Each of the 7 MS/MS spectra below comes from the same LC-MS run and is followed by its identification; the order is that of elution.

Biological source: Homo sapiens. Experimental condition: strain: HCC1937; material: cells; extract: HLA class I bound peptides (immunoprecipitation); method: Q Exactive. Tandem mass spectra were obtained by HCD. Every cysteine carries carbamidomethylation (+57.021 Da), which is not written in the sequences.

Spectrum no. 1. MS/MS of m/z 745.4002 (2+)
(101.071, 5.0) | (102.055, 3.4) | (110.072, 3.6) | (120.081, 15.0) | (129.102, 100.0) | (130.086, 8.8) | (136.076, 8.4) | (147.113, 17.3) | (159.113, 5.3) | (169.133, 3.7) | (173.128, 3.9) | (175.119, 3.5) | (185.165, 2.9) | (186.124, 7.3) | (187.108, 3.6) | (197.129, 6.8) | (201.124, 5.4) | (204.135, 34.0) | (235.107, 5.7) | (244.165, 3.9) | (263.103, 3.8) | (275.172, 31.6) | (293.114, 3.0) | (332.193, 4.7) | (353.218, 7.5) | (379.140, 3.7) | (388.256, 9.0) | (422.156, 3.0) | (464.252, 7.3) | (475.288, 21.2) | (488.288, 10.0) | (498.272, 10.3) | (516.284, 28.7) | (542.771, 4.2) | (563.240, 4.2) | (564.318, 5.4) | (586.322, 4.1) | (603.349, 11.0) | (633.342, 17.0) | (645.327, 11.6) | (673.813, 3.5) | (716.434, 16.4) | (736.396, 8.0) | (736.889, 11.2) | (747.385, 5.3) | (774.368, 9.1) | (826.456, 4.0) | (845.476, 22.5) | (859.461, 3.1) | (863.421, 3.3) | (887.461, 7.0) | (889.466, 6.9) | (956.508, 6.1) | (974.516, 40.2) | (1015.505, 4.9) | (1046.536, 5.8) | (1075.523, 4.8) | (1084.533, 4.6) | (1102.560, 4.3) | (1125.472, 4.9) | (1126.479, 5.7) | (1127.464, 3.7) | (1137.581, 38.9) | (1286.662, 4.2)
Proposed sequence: [Gln->pyro-Glu]-QIKYEELQSLAGK [99%]
PTMs: cyclisation to pyroglutamate on the N-terminus
Protein's organism: Homo sapiens
Stretches of unproven order: Q1-I2
Assignments: 101.071 (immonium Q) | 102.055 (immonium E) | 129.102 (y1-H2O) | 130.086 (y1-NH3) | 136.076 (immonium Y) | 147.113 (y1) | 173.128 (int(SL-CO)) | 186.124 (y2-H2O) | 187.108 (y2-NH3) | 197.129 (a2) | 201.124 (int(SL)) | 204.135 (y2) | 275.172 (y3) | 293.114 (int(YE)) | 353.218 (b3) | 388.256 (y4) | 422.156 (int(YEE)) | 475.288 (y5) | 488.288 (a4) | 498.272 (b4-H2O) | 516.284 (b4) | 542.771 (b9-H2O++) | 586.322 (y6-NH3) | 603.349 (y6) | 633.342 (y11++) | 645.327 (b5) | 716.434 (y7) | 736.396 (precursor-H2O++) | 736.889 (precursor-NH3++) | 774.368 (b6) | 845.476 (y8) | 859.461 (a7) | 887.461 (b7) | 956.508 (y9-H2O) | 974.516 (y9) | 1015.505 (b8) | 1084.533 (b9-H2O) | 1137.581 (y10) | 1286.662 (b11)

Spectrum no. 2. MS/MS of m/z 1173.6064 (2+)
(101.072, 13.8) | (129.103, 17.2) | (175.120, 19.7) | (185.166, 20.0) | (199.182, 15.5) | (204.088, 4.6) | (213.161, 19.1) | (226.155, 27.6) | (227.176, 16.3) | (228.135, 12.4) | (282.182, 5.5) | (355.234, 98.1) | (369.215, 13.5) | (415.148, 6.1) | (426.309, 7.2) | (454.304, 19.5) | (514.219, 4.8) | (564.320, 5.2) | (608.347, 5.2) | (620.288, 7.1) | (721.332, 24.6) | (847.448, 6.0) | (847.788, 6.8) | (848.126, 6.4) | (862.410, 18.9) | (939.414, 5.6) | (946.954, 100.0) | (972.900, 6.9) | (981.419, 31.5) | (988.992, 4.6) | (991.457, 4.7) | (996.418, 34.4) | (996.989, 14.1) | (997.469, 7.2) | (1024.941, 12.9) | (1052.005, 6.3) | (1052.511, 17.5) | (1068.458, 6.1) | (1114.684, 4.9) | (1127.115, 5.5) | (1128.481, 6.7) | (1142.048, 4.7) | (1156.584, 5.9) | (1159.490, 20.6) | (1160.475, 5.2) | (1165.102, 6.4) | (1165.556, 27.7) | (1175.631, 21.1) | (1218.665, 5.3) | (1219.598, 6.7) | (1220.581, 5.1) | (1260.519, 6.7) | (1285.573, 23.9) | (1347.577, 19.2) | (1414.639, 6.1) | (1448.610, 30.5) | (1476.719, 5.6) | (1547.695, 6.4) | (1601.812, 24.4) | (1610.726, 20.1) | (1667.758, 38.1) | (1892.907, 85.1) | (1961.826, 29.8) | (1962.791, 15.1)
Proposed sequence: LIQVPKGPVEGYEENEEFLR [90%]
PTMs: none
Protein's organism: Homo sapiens
Stretches of unproven order: P5-K6, P8-E10, G11-E16, E17-L19
Assignments: 101.072 (immonium Q) | 175.120 (y1) | 199.182 (a2) | 226.155 (int(PK)) | 227.176 (b2) | 228.135 (int(QV)) | 355.234 (b3) | 426.309 (a4) | 454.304 (b4) | 564.320 (y4) | 946.954 (y16++) | 1052.005 (y18-NH3++) | 1165.102 (precursor-NH3++) | 1285.573 (y10) | 1610.726 (y13) | 1667.758 (y14) | 1892.907 (y16)

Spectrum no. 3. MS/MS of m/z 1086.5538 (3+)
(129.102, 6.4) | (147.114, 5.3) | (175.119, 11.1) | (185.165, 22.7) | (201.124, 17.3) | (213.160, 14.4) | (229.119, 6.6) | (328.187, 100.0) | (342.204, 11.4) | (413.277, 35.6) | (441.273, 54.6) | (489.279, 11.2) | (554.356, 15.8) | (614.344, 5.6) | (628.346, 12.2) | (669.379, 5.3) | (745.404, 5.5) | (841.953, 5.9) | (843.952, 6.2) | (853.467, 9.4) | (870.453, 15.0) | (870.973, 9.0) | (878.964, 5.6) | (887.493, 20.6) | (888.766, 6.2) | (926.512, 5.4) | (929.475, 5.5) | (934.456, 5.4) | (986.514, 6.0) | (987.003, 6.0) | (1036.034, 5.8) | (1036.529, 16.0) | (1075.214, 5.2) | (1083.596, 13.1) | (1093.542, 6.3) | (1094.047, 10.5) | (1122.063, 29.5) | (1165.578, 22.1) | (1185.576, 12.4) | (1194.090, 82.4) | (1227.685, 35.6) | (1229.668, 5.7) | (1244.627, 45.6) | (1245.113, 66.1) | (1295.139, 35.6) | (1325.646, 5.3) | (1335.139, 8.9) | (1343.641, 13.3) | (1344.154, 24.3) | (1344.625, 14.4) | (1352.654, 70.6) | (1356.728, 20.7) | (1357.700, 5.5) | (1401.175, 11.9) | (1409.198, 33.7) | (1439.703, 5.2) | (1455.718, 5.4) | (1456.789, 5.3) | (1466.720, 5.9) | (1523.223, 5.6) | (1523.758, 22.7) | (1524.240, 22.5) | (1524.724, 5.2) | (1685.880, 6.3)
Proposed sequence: IVDIIDTTGSGDVNTATEVEPKDGEIVGLSGR [99%]
PTMs: none
Protein's organism: Homo sapiens
Stretches of unproven order: I1-V2, T17-V19, P21-D23, G24-V27, G28-G31
Assignments: 175.119 (y1) | 185.165 (a2) | 201.124 (int(LS)) | 213.160 (b2) | 229.119 (int(DI)) | 328.187 (b3) | 342.204 (int(DII)) | 413.277 (a4) | 441.273 (b4) | 489.279 (y5) | 554.356 (b5) | 614.344 (y12++) | 669.379 (b6) | 853.467 (b8-H2O) | 878.964 (y17++) | 887.493 (y9) | 929.475 (y18++) | 986.514 (y19++) | 1036.034 (y20++) | 1093.542 (y21++) | 1094.047 (y21++ isotope) | 1122.063 (y22++) | 1165.578 (y23++) | 1185.576 (y24-NH3++) | 1194.090 (y24++) | 1227.685 (y12) | 1244.627 (y25++) | 1295.139 (y26++) | 1343.641 (y27-H2O++) | 1344.154 (y27-NH3++) | 1352.654 (y27++) | 1356.728 (y13) | 1409.198 (y28++) | 1685.880 (y16)

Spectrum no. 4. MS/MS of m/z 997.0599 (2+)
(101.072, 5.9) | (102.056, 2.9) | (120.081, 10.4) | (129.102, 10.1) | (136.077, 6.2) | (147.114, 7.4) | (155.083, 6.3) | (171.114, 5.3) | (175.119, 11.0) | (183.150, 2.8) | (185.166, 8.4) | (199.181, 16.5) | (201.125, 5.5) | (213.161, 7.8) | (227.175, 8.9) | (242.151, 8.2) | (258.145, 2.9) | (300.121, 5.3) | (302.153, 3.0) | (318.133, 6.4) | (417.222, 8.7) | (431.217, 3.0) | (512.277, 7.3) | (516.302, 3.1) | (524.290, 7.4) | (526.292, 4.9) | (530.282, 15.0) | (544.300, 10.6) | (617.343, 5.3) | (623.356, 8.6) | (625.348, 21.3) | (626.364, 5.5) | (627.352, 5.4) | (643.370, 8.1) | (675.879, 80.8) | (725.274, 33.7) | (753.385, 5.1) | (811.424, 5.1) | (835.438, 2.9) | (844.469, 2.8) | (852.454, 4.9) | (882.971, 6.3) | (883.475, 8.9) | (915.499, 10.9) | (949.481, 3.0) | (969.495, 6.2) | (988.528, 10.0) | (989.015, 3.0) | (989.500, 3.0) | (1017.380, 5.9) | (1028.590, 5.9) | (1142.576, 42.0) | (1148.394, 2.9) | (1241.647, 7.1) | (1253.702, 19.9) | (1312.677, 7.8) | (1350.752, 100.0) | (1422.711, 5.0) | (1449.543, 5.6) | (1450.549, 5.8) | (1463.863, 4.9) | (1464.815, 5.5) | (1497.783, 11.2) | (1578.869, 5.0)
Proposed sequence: LVTTDLPPQLANLTVANGR [99%]
PTMs: none
Protein's organism: Homo sapiens
Stretches of unproven order: L1-V2, P8-Q9, N12-L13, T14-V15, A16-G18
Assignments: 101.072 (immonium Q) | 171.114 (int(VA)) | 175.119 (y1) | 185.166 (a2) | 201.125 (int(VT)) | 213.161 (b2) | 242.151 (int(QL)) | 300.121 (int(TTD-H2O)) | 318.133 (int(TTD)) | 417.222 (y4) | 431.217 (int(TTDL)) | 512.277 (b5-H2O) | 530.282 (b5) | 617.343 (y6) | 627.352 (y12++) | 643.370 (b6) | 675.879 (y13++) | 844.469 (y8) | 915.499 (y9) | 1028.590 (y10) | 1253.702 (y12) | 1350.752 (y13) | 1578.869 (y15)

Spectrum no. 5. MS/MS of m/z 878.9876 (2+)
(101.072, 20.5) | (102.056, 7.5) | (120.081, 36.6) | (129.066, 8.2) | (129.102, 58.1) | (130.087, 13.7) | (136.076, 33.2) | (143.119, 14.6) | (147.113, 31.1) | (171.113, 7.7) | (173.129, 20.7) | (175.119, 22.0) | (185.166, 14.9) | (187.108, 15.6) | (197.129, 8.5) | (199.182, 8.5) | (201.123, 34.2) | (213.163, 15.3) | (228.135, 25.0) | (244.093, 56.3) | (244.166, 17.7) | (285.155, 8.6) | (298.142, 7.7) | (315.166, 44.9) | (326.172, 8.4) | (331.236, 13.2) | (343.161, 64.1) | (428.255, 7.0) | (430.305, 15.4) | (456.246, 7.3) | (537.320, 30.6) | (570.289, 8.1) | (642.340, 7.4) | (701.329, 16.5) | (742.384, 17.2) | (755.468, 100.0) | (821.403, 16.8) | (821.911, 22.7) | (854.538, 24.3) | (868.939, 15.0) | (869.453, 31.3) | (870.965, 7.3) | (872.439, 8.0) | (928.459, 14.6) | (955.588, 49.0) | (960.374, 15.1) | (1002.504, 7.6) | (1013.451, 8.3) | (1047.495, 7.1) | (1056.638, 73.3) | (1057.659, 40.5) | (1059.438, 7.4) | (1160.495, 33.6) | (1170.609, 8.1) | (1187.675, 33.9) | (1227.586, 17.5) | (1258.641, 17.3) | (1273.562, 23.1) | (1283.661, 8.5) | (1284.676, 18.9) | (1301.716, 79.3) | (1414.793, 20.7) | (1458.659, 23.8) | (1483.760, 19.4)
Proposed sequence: GADVINMTTVPEVVLAK [90%]
PTMs: none
Protein's organism: Homo sapiens
Stretches of unproven order: G1-A2, P11-V13, L15-A16
Assignments: 101.072 (a2) | 102.056 (immonium E) | 129.066 (b2) | 129.102 (y1-H2O) | 130.087 (y1-NH3) | 147.113 (y1) | 197.129 (int(VP)) | 201.123 (y2-NH3) | 228.135 (int(IN)) | 244.093 (b3) | 315.166 (a4) | 326.172 (int(VPE)) | 331.236 (y3) | 343.161 (b4) | 428.255 (a5) | 430.305 (y4) | 456.246 (b5) | 570.289 (b6) | 701.329 (b7) | 755.468 (y7) | 854.538 (y8) | 955.588 (y9) | 1002.504 (b10) | 1056.638 (y10) | 1187.675 (y11) | 1284.676 (y12-NH3) | 1301.716 (y12) | 1414.793 (y13)

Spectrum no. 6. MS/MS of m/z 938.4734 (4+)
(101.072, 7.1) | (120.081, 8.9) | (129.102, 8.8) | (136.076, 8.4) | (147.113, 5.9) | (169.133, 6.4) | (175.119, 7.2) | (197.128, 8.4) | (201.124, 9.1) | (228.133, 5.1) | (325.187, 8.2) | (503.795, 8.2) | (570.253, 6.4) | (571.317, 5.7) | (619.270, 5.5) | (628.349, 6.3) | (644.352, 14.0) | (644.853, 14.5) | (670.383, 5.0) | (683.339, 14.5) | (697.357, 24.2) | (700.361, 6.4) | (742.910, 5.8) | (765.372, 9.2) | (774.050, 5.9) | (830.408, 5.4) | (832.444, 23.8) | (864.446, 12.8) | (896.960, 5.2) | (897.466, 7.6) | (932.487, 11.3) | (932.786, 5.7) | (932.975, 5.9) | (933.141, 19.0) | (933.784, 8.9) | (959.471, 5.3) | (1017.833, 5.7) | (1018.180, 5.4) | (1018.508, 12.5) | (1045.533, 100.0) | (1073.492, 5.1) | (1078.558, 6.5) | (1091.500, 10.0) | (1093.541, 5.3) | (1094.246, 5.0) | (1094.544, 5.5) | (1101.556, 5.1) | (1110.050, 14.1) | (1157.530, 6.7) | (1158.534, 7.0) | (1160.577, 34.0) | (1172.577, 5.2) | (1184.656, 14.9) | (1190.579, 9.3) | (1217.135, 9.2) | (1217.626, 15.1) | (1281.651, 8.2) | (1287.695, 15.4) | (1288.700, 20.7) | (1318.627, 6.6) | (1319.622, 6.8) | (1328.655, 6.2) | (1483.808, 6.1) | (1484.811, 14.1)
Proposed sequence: QGSSLNLFEDVQITEPEAEPESKSEPRPPISSPR [90%]
PTMs: none
Protein's organism: Homo sapiens
Stretches of unproven order: Q1-L5, N6-L7, F8-D10, P16-E17, P20-E25, P26-P33
Assignments: 101.072 (a1) | 120.081 (immonium F) | 175.119 (y1) | 201.124 (int(SL)) | 228.133 (int(LN)) | 503.795 (y9++) | 570.253 (b6-NH3) | 683.339 (b7-NH3) | 697.357 (y19+++) | 700.361 (b7) | 774.050 (y21+++) | 830.408 (b8-NH3) | 832.444 (y15++) | 896.960 (y16++) | 897.466 (y16++ isotope) | 932.487 (y17++) | 1017.833 (y27+++) | 1045.533 (y19++) | 1073.492 (b10-H2O) | 1091.500 (b10) | 1093.541 (y29+++) | 1101.556 (y20-NH3++) | 1110.050 (y20++) | 1160.577 (y21++) | 1172.577 (b11-H2O) | 1190.579 (b11) | 1217.135 (y22++) | 1217.626 (y22++ isotope) | 1318.627 (b12) | 1319.622 (b12 isotope)

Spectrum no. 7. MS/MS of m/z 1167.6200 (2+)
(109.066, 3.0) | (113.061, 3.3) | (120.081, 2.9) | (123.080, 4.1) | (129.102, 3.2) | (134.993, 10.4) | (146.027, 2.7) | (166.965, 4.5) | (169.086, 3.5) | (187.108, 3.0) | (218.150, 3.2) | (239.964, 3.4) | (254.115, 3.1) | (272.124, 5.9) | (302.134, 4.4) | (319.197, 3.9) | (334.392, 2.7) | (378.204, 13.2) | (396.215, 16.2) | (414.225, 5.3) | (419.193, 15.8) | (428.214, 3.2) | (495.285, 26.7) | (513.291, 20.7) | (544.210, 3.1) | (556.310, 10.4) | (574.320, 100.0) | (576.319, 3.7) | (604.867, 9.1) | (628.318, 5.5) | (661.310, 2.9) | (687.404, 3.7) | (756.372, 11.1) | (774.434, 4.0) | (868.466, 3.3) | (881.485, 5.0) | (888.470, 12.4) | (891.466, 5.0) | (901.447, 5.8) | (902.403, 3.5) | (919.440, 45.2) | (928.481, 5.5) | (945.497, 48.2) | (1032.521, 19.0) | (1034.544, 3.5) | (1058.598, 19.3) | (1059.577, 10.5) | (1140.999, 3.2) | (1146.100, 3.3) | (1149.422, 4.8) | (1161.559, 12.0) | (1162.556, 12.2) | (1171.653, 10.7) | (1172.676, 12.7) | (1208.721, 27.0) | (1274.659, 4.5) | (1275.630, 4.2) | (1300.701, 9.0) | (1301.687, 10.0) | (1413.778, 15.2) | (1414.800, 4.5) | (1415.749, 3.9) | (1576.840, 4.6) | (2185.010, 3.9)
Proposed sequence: ILTSVDQ[Deamidated]YLELIGNSLPGTTAK [85%]; alternatively ILTSVDQYLELIGNSLPGTTAK at M+1 [5%]
PTMs: deamidation on Q7
Protein's organism: Homo sapiens
Stretches of unproven order: I1-Q7, P17-T19, A21-K22
Assignments for the leading candidate: 129.102 (y1-H2O) | 218.150 (y2) | 302.134 (int(SVD)) | 319.197 (y3) | 428.214 (int(PGTTA)) | 556.310 (y6-H2O) | 574.320 (y6) | 687.404 (y7) | 774.434 (y8) | 888.470 (y9) | 928.481 (y10-NH3) | 945.497 (y10) | 1034.544 (b9) | 1058.598 (y11) | 1171.653 (y12) | 1300.701 (y13) | 1413.778 (y14) | 1576.840 (y15)